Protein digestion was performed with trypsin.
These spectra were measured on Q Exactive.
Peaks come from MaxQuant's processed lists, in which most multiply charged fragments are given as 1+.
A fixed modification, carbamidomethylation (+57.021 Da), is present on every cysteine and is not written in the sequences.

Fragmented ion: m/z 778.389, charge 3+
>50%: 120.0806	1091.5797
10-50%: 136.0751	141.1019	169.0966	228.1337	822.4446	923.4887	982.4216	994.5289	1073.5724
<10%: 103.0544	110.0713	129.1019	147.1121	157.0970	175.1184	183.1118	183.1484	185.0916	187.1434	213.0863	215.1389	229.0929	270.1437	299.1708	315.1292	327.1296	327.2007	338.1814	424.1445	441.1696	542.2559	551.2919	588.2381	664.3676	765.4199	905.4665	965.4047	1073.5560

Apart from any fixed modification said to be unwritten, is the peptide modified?
No, there is none to report.

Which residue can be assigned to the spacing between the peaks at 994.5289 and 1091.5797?
Taking the difference yields 97.0508, in agreement with proline (P), residue mass 97.0528.

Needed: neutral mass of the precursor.
2332.145 Da. Working: subtract the proton mass 1.00728 from the m/z, then multiply by 3.

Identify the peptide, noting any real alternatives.
INAENPDNNFLPATGTLNVYR
Posterior probability: 99%

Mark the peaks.
120.0806: imm(F)
136.0751: imm(Y)
141.1019: PA-CO internal
169.0966: PA internal
175.1184: y1
185.0916: PD-CO internal
187.1434: TL-CO internal
213.0863: PD internal
215.1389: TL internal
228.1337: b2
229.0929: NN internal
270.1437: PAT internal
299.1708: b3
315.1292: NAE internal
327.1296: NPD internal
327.2007: LNV internal
338.1814: y2
441.1696: NPDN internal
542.2559: b5
551.2919: y4
588.2381: PDNNF internal
765.4199: y6
822.4446: y7
923.4887: y8
982.4216: b9
994.5289: y9
1073.5724: y10-H2O
1091.5797: y10

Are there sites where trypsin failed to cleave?
None were missed.